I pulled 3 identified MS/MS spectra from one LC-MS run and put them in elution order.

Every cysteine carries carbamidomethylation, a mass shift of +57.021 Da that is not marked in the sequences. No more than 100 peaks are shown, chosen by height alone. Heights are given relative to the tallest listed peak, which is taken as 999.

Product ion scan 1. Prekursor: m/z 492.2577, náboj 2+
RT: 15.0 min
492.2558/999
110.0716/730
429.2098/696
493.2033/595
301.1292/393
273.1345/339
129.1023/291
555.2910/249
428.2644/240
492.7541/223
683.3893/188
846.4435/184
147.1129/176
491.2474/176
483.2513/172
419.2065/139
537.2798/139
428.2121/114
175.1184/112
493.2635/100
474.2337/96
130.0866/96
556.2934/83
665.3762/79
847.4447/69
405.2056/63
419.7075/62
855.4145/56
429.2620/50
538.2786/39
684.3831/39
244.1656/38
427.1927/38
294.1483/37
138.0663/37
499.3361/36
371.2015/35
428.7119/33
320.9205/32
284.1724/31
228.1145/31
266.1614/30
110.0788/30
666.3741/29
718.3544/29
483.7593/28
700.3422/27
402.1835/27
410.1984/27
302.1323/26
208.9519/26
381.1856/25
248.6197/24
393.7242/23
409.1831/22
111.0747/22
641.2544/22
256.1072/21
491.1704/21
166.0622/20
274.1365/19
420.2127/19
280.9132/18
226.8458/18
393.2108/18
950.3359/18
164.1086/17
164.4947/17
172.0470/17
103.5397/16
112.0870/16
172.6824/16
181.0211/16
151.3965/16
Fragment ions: Imm-H at 110.0716; Imm-H M+1 at 111.0747; y1-H2O at 129.1023; y1-NH3 at 130.0866; y1 at 147.1129; y2-H2O at 266.1614; a2 at 273.1345; a2 M+1 at 274.1365; y2 at 284.1724; b2 at 301.1292; b2 M+1 at 302.1323; y3 at 371.2015; internal-PSSH at 409.1831; b7-H2O(2+) at 410.1984; b7(2+) at 419.2065; b7(2+) M+1 at 419.7075; b7(2+) M+2 at 420.2127; prec-H2O(2+) at 483.2513; prec(2+) at 492.2558; prec(2+) M+1 at 492.7541; y5-H2O at 537.2798; y5-H2O M+1 at 538.2786; y5 at 555.2910; y5 M+1 at 556.2934; y6-H2O at 665.3762; y6-H2O M+1 at 666.3741; y6 at 683.3893; b6 at 700.3422; y7 at 846.4435; y7 M+1 at 847.4447
Putative IDs:
1. HYKPSSHK (prob. 0.99)
Matched intensity: 61%; Backbone bonds with an ion: 6 of 7; Source protein: Frizzled-6 (FZD6, O60353)

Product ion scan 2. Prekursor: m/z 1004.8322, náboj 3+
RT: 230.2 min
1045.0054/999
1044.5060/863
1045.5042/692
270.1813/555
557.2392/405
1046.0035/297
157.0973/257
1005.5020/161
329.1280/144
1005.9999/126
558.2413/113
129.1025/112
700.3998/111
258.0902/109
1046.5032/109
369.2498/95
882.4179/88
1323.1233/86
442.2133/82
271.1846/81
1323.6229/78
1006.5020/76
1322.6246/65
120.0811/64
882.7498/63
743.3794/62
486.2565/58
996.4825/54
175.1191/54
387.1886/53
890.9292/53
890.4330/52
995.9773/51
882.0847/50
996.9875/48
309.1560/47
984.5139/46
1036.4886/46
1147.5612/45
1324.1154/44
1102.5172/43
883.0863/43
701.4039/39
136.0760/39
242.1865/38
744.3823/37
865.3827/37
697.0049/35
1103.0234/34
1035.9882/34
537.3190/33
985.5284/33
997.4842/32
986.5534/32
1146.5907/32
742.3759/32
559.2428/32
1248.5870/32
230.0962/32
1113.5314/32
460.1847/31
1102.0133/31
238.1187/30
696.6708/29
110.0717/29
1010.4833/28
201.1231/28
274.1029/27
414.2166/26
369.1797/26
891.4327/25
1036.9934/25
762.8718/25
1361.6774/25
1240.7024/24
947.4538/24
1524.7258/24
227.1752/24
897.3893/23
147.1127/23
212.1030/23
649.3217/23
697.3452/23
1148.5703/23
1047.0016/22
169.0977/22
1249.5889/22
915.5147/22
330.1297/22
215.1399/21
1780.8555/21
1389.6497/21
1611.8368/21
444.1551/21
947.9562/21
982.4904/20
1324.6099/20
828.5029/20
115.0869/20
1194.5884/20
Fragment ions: a1 at 129.1025; Imm-Y at 136.0760; b1 at 157.0973; y1 at 175.1191; internal-VT at 201.1231; internal-PN at 212.1030; internal-PC-CO at 230.0962; a2 at 242.1865; internal-PC at 258.0902; b2 at 270.1813; b2 M+1 at 271.1846; internal-PPN at 309.1560; internal-PCA at 329.1280; internal-PCA M+1 at 330.1297; b3 at 369.2498; internal-PCAL at 442.2133; internal-CALD at 460.1847; internal-PCALD at 557.2392; internal-PCALD M+1 at 558.2413; internal-PCALD M+2 at 559.2428; y6 at 700.3998; y6 M+1 at 701.4039; y7 at 828.5029; y23(3+) at 882.0847; y23(3+) M+1 at 882.4179; y23(3+) M+2 at 882.7498; y23(3+) M+3 at 883.0863; y15(2+) at 890.4330; y15(2+) M+1 at 890.9292; y15(2+) M+2 at 891.4327; y8 at 915.5147; y16(2+) at 947.4538; y16(2+) M+1 at 947.9562; y9 at 986.5534; y17(2+) at 995.9773; y17(2+) M+1 at 996.4825; y17(2+) M+2 at 996.9875; y17(2+) M+3 at 997.4842; y18-NH3(2+) at 1035.9882; y18-NH3(2+) M+1 at 1036.4886; y18-NH3(2+) M+2 at 1036.9934; y18(2+) at 1044.5060; y18(2+) M+1 at 1045.0054; y18(2+) M+2 at 1045.5042; y18(2+) M+3 at 1046.0035; y19(2+) at 1102.0133; y19(2+) M+1 at 1102.5172; y19(2+) M+2 at 1103.0234; y10 at 1146.5907; y23(2+) at 1322.6246; y23(2+) M+1 at 1323.1233; y23(2+) M+2 at 1323.6229; y23(2+) M+3 at 1324.1154
Putative IDs:
1. (carb)-LLVPCALDPPNPNCYVCASKPEVTVR (prob. 0.99)
Matched intensity: 79%; Backbone bonds with an ion: 14 of 25; Source protein: SUMO-activating enzyme subunit 2 (UBA2, Q9UBT2)

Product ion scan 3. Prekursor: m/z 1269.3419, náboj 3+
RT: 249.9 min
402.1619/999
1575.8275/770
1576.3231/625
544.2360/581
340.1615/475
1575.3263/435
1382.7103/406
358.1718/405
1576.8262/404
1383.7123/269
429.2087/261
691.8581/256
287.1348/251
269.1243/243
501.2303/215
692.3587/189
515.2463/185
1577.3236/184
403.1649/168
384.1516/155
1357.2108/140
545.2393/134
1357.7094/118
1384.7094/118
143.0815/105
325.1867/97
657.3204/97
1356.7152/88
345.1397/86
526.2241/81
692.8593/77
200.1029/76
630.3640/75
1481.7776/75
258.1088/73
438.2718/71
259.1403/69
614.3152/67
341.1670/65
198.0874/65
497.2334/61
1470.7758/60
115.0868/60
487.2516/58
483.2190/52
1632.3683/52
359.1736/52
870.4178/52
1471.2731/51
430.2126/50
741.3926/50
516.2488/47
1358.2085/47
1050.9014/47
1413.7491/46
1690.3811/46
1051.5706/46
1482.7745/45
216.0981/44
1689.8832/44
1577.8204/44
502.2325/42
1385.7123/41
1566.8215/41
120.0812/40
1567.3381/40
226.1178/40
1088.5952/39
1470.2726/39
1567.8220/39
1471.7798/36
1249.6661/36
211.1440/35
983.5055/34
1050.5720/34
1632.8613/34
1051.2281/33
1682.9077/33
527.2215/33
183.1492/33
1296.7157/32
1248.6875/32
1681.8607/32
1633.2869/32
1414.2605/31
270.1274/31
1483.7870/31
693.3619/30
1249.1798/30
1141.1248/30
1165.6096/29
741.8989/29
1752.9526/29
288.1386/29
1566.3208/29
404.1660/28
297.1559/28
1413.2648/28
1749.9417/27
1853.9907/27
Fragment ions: a1 at 115.0868; b1 at 143.0815; internal-IP-CO at 183.1492; internal-GSA-H2O at 198.0874; b2 at 200.1029; internal-IP at 211.1440; internal-GSA at 216.0981; internal-AAD at 258.1088; a3 at 259.1403; b3-H2O at 269.1243; b3-H2O M+1 at 270.1274; b3 at 287.1348; b3 M+1 at 288.1386; internal-PIN at 325.1867; b4-H2O at 340.1615; b4-H2O M+1 at 341.1670; internal-SAAD at 345.1397; b4 at 358.1718; b4 M+1 at 359.1736; b5 at 429.2087; b5 M+1 at 430.2126; internal-IPIN at 438.2718; b6-H2O at 526.2241; b6 at 544.2360; b6 M+1 at 545.2393; y5 at 630.3640; b7 at 657.3204; y12(2+) at 691.8581; y12(2+) M+1 at 692.3587; y12(2+) M+2 at 692.8593; y12(2+) M+3 at 693.3619; y13(2+) at 741.3926; y13(2+) M+1 at 741.8989; y25(2+) at 1356.7152; y25(2+) M+1 at 1357.2108; y25(2+) M+2 at 1357.7094; y25(2+) M+3 at 1358.2085; y12 at 1382.7103; y12 M+1 at 1383.7123; y12 M+2 at 1384.7094; y12 M+3 at 1385.7123; y27(2+) at 1470.2726; y27(2+) M+1 at 1470.7758; y27(2+) M+2 at 1471.2731; y27(2+) M+3 at 1471.7798; y13 at 1481.7776; y13 M+1 at 1482.7745; y13 M+2 at 1483.7870; y17 at 1853.9907
Putative IDs:
1. (carb)-VGSAADIPINISETDLSLLTATVVPPSGREEPCLLK (prob. 0.99)
Matched intensity: 51%; Backbone bonds with an ion: 13 of 35; Source protein: Filamin-A (FLNA, P21333)

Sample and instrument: Organism(s): Homo sapiens. Conditions of this sample: material: cell line; strain: KURAMOCHI. Proteolysis was carried out with trypsin. How were the ions fragmented? By HCD.